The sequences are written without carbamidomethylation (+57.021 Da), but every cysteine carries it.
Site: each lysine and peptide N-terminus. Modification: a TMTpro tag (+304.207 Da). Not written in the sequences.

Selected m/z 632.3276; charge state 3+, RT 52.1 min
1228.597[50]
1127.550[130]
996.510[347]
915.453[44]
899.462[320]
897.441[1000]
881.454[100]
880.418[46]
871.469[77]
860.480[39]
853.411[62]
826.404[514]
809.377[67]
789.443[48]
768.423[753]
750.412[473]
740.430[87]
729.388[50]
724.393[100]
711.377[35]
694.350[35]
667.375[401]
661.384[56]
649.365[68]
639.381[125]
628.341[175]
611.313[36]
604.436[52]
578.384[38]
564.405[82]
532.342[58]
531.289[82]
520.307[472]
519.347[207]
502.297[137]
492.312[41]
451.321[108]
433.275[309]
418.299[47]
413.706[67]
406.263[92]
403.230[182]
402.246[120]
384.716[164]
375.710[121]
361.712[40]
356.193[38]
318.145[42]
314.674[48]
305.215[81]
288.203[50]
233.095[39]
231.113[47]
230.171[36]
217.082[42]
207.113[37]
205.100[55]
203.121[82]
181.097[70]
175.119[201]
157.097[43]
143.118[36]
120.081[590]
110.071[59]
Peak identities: none made
Best hit: no confident match
Neutral mass: 1893.961 Da

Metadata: Derived from Homo sapiens. Experimental condition: material: cells. Digestion: trypsin. Acquired with HCD fragmentation.